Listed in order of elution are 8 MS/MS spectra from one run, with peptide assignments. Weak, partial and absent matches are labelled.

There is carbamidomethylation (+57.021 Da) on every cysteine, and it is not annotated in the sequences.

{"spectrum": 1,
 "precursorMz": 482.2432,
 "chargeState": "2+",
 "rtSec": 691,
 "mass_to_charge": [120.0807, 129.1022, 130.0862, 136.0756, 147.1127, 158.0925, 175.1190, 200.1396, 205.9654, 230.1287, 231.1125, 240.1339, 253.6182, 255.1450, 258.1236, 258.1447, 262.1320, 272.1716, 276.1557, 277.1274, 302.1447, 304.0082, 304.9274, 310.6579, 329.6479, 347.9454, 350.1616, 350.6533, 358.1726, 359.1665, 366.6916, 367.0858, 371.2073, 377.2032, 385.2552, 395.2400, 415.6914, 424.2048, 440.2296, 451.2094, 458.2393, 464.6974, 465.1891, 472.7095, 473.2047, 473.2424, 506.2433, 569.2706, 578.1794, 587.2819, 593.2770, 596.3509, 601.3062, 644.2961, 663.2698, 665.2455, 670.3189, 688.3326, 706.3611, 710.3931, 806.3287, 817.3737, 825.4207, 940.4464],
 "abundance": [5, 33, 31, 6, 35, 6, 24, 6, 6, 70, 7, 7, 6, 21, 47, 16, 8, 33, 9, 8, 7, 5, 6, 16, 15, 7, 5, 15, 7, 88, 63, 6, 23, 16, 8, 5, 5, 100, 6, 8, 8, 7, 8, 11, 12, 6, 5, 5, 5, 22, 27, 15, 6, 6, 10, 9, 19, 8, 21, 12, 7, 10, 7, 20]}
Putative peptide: no reliable match

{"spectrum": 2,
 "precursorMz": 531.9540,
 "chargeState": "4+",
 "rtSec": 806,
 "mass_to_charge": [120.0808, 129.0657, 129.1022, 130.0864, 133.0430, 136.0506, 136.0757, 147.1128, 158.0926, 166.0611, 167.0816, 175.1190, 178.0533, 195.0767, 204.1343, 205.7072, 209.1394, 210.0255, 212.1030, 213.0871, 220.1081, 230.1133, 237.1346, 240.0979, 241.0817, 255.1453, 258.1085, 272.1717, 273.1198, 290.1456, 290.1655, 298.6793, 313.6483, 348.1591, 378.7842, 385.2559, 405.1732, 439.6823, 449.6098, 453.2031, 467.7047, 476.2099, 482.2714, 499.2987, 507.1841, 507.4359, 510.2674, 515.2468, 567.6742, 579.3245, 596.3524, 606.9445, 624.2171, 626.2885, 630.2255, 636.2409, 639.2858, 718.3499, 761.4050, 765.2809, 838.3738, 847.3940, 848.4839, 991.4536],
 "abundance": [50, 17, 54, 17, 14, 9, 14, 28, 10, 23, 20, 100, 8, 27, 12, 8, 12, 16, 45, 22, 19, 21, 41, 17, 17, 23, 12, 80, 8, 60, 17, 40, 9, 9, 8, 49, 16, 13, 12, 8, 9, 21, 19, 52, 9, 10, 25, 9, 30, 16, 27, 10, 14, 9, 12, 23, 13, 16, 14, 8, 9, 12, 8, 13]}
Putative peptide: VHTECCHGDLLECADDR plus a potassium ion in place of a proton (+37.956 Da), site not determined
P(correct): 90%
From protein: Albumin (ALB, P02768)
Marked peaks: 175.1190 is y1 +R | 290.1456 is y2 +D | 405.1732 is y3 +D | 476.2099 is y4 +A | 636.2409 is y5 +C | 765.2809 is y6 +E | 439.6823 is y7^2 +L | 991.4536 is y8 +L | 630.2255 is y15^3 | 507.1841 is y16^4 +H | 237.1346 is b2 +VH | 567.6742 is b9^2 | 378.7842 is b9^3 | 624.2171 is b10^2 +L | 158.0926 is y1-NH3 | 273.1198 is y2-NH3 | 209.1394 is a2 | 133.0430 is Imm-C(cam) | 507.4359 is y16^4 13C

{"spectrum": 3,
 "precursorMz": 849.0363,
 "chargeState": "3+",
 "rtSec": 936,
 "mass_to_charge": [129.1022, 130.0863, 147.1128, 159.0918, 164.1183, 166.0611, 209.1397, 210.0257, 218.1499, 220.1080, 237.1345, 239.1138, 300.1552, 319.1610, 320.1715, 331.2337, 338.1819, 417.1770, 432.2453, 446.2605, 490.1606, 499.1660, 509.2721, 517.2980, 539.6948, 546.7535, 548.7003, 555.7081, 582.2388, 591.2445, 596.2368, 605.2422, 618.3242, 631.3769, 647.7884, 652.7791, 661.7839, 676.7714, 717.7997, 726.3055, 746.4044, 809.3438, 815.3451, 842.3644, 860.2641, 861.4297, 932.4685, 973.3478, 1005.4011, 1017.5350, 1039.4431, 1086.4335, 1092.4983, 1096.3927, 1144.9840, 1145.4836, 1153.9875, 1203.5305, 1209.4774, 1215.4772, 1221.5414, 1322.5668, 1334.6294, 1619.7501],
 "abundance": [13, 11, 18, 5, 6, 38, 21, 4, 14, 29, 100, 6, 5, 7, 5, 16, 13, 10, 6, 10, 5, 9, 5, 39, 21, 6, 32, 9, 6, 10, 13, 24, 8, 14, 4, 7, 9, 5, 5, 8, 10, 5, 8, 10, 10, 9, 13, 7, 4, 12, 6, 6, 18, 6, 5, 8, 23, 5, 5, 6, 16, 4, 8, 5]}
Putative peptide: NETGGGEGIEVLKNEPYEKDGEK + an iron(III) ion in place of three protons (+52.911 Da) (site open)
P(correct): 40%
Marked peaks: 147.1128 is y1 +K | 815.3451 is b9 | 1096.3927 is b11 +E[Cation:Fe]V | 1209.4774 is b12 +L | 726.3055 is b14^2 +KN | 129.1022 is y1-H2O | 130.0863 is y1-NH3 | 717.7997 is b14-NH3^2

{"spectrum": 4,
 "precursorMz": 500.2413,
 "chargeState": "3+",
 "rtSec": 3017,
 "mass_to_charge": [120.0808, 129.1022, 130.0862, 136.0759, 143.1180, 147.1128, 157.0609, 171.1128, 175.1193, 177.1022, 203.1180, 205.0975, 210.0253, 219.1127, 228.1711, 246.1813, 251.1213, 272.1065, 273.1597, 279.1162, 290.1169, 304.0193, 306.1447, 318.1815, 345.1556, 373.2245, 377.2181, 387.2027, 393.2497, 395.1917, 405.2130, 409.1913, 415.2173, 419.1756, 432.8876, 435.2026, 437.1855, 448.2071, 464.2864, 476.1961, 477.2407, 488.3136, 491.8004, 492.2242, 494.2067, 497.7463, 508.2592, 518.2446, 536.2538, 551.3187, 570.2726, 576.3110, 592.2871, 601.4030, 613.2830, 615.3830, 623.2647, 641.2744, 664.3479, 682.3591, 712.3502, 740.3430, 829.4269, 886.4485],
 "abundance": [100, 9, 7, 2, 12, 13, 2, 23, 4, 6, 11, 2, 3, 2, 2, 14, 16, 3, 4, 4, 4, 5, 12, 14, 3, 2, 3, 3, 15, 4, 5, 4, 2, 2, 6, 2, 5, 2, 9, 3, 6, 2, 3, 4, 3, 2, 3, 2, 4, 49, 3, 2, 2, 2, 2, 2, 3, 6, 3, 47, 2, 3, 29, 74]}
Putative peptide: SDIDEIVLVGGSTR + a calcium ion in place of two protons (+37.947 Da) (site open)
P(correct): 25%
Marked peaks: 175.1193 is y1 +R | 477.2407 is y5 | 576.3110 is y6 +V | 592.2871 is y11^2 | 395.1917 is y11^3 | 432.8876 is y12^3 +I

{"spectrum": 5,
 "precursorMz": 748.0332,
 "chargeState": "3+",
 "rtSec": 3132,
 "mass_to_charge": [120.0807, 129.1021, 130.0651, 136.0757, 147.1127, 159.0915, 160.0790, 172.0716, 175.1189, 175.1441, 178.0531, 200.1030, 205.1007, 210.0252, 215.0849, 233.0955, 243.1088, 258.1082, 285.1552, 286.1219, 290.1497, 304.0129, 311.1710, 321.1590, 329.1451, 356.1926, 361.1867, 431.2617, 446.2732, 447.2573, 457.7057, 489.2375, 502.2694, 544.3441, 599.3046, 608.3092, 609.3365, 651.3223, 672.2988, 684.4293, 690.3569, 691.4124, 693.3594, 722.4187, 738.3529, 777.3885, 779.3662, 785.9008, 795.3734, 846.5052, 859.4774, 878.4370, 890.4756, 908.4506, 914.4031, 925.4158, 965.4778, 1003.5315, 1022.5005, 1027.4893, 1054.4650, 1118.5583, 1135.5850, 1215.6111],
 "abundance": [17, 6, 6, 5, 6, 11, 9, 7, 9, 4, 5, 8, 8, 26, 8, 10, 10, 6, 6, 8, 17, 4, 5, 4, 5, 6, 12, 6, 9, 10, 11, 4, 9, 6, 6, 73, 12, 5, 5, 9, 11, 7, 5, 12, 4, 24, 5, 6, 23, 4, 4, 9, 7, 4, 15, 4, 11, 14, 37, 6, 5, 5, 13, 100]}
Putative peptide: M[Oxidation]T[Dehydrated]AQELANGIPDSGHLYASIR
P(correct): 50%
Alternative assignments: M[Oxidation]TAQE[Dehydrated]LANGIPDSGHLYASIR [35%]
The fragments leave the site open.
From protein: Presequence protease, mitochondrial (PITRM1, Q5JRX3)
Marked peaks for the leading candidate: 175.1189 is y1 +R | 446.2732 is y4 +ASI | 609.3365 is y5 +Y | 722.4187 is y6 +L | 859.4774 is y7 +H | 1003.5315 is y9 +SG | 502.2694 is y9^2 | 1118.5583 is y10 +D | 1215.6111 is y11 +P | 608.3092 is y11^2 | 693.3594 is y13^2 +GI | 785.9008 is y15^2 +AN | 672.2988 is b6 | 914.4031 is b9 +ANG | 1027.4893 is b10 +I | 599.3046 is y11-H2O^2 | 777.3885 is y15-NH3^2 | 172.0716 is internal NG | 200.1030 is internal AQ | 243.1088 is internal ANG | 258.1082 is internal QE | 285.1552 is internal NGI | 329.1451 is internal AQE | 356.1926 is internal LANG | 136.0757 is Imm-Y

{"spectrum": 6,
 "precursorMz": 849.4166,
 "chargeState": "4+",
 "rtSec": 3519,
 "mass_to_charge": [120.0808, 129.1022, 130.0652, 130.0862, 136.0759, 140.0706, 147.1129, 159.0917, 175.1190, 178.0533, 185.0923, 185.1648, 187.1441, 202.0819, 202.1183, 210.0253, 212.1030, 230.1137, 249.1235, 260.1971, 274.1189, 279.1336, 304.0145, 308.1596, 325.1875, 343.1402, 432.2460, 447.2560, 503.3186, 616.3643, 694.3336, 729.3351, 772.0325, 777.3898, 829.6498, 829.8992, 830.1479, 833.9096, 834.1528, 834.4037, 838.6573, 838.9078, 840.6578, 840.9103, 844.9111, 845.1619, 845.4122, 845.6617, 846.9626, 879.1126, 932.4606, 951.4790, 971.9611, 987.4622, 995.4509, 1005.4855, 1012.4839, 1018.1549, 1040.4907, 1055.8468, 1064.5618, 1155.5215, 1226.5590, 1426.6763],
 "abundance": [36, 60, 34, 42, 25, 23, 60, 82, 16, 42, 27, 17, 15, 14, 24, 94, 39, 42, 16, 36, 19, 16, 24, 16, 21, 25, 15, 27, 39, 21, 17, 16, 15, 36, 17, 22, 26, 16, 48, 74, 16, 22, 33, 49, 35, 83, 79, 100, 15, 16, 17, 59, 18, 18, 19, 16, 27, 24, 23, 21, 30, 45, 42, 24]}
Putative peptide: QTIGNSCGTIGLIHAVANNQDKLGFEDGSVLK and a calcium ion in place of two protons (+37.947 Da), position not fixed by the fragments
P(correct): 40%
Marked peaks: 147.1129 is y1 +K | 260.1971 is y2 +L | 503.3186 is y5 +GSV | 951.4790 is y9 | 1064.5618 is y10 +L | 971.9611 is y18^2 | 1040.4907 is y19^2 +H | 1018.1549 is y29^3 | 1055.8468 is y30^3 +I | 230.1137 is b2 +QT | 834.4037 is b24^3 | 129.1022 is y1-H2O | 130.0862 is y1-NH3 | 212.1030 is b2-H2O | 325.1875 is b3-H2O | 202.1183 is a2 | 844.9111 is prec-H2O^4 | 845.1619 is prec-NH3^4 | 120.0808 is Imm-F | 845.4122 is prec-NH3^4 13C | 845.6617 is prec-NH3^4 13C2

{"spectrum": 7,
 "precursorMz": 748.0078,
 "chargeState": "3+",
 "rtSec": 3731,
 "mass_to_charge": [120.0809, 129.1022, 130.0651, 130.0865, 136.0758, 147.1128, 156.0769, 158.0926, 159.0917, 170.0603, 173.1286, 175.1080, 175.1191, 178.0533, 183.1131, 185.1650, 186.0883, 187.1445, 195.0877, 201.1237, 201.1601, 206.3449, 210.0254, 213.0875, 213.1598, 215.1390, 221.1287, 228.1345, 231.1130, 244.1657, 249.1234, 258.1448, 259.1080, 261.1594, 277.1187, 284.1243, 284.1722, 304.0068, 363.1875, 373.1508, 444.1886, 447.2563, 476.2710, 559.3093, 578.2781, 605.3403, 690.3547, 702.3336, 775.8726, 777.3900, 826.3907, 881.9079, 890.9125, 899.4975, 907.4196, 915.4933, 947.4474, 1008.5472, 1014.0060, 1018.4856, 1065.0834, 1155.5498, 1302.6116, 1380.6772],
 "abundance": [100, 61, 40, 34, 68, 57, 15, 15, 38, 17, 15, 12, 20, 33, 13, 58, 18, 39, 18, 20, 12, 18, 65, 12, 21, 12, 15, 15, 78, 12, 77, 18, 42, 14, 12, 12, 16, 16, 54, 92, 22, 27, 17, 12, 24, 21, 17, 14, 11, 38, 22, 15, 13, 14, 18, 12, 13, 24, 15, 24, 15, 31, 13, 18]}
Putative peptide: EFNAETFTFHADICT[Dehydrated]LSEK
P(correct): 75%
Alternative assignments: EFNAETFTFHAD[Dehydrated]ICTLSEK [15%]
The fragments leave the site open.
From protein: Albumin (ALB, P02768)
Marked peaks for the leading candidate: 147.1128 is y1 +K | 363.1875 is y3 +SE | 476.2710 is y4 +L | 559.3093 is y5 +T[Dehydrated] | 947.4474 is y8 +DIC | 1018.4856 is y9 +A | 1155.5498 is y10 +H | 578.2781 is y10^2 | 1302.6116 is y11 +F | 702.3336 is y12^2 +T | 775.8726 is y13^2 +F | 826.3907 is y14^2 +T | 890.9125 is y15^2 +E | 277.1187 is b2 +EF | 129.1022 is y1-H2O | 130.0865 is y1-NH3 | 258.1448 is y2-H2O | 881.9079 is y15-H2O^2 | 259.1080 is b2-H2O | 373.1508 is b3-H2O | 444.1886 is b4-H2O | 249.1234 is a2 | 158.0926 is internal NA-CO | 173.1286 is internal LS-CO | 183.1131 is internal LS-H2O | 186.0883 is internal NA | 201.1237 is internal LS | 120.0809 is Imm-F

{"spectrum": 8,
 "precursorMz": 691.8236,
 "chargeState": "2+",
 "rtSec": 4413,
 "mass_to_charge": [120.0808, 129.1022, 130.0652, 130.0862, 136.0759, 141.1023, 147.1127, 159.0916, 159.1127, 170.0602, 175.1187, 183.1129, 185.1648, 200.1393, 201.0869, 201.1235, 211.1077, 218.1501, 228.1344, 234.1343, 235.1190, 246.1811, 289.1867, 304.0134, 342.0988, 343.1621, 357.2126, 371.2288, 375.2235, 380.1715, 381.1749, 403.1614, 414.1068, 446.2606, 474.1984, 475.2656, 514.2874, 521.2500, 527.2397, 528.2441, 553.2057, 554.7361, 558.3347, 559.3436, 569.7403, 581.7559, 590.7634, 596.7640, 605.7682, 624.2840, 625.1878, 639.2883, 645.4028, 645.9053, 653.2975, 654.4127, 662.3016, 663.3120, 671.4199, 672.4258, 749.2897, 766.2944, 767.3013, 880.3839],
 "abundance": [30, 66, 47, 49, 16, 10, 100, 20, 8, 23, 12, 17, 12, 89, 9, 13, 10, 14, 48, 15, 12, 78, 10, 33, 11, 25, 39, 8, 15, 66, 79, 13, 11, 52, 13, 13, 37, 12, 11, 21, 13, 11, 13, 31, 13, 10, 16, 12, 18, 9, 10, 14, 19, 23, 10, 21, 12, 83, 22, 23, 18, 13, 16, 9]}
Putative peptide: NLDLDSIIAEVK + an iron(III) ion in place of three protons (+52.911 Da) (site open)
P(correct): 90%
Marked peaks: 147.1127 is y1 +K | 246.1811 is y2 +V | 375.2235 is y3 +E | 446.2606 is y4 +A | 559.3436 is y5 +I | 672.4258 is y6 +I | 228.1344 is b2 +NL | 129.1022 is y1-H2O | 130.0862 is y1-NH3 | 357.2126 is y3-H2O | 654.4127 is y6-H2O | 371.2288 is y7-H2O^2 | 569.7403 is y10-NH3^2 | 211.1077 is b2-NH3 | 200.1393 is a2

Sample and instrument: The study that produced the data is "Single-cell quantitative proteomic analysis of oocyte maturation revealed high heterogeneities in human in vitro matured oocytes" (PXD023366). Sample from Homo sapiens. The sample: material: oocyte (single cell); time: metaphase II; treatment: in vitro maturation. Digested with trypsin. Fragmentation by HCD; spectra measured on Q Exactive HF.